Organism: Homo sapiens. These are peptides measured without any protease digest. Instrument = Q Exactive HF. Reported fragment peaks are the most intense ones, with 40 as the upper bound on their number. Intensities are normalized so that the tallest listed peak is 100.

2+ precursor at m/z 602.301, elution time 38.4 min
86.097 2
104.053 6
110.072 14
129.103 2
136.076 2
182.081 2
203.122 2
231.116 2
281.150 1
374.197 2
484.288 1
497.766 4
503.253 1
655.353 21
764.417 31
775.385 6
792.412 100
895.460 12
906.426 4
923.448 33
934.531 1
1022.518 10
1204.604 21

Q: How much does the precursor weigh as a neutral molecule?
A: Neutral mass = 2 × (m/z − 1.00728) = 1202.587 Da.

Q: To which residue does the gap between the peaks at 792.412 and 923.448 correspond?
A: The separation is 131.036, consistent with methionine (M) at residue mass 131.040.

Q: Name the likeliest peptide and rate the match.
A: RVVEGNHMVY
Assignment confidence: very high

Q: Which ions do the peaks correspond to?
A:
y1	182.081
y2	281.150
b4	484.288
b6	655.353
b7	792.412
b8	923.448
b9	1022.518
b7-NH3	775.385
b8-NH3	906.426
b9-NH3^2	503.253
a7	764.417
a8	895.460
int MV-CO	203.122
int MV	231.116
imm(M)	104.053
imm(H)	110.072
imm(Y)	136.076

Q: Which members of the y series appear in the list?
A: y1 and y2.